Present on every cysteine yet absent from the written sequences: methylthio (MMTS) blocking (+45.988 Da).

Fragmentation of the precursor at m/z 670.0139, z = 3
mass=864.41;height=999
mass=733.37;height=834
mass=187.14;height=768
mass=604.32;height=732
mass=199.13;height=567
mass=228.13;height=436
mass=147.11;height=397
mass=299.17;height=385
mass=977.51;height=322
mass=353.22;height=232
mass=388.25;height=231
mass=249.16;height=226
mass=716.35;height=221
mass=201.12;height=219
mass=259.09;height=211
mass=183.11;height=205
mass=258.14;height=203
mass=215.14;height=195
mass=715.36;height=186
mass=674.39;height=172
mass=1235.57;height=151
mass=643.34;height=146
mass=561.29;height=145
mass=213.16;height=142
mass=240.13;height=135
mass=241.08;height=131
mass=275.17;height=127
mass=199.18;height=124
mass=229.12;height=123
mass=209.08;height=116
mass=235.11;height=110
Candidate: LNAVYLVEELMETDLQK
P(correct): 99%
Formula: C89H146N20O30S
Precursor mass error: -1.8 ppm
Explained intensity: 69%
Backbone bonds with an ion: 12 of 16
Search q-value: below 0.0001
Species: Saccharomyces cerevisiae
Neutral mass: 2007.020 Da
Order not fixed by the main ion series: L1-N2, V4-Y5, T13-D14
Assignments:
- 147.11: y1
- 275.17: y2
- 388.25: y3
- 604.32: y5
- 733.37: y6
- 864.41: y7
- 977.51: y8
- 1235.57: y10
- 228.13: b2
- 299.17: b3
- 561.29: b5
- 674.39: b6
- 258.14: y2-NH3
- 715.36: y6-H2O
- 716.35: y6-NH3
- 201.12: int. VE-CO
- 213.16: int. LV
- 229.12: int. VE
- 241.08: int. EE-H2O
- 259.09: int. EE

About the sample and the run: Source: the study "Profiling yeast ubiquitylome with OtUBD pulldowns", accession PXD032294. The biological source of the sample is Saccharomyces cerevisiae. Experimental condition: material: whole cell lysate, affinity pulldown eluate; medium: YPD; time: mid-exponential phase. Enzyme: trypsin. Instrument of acquisition: Q Exactive.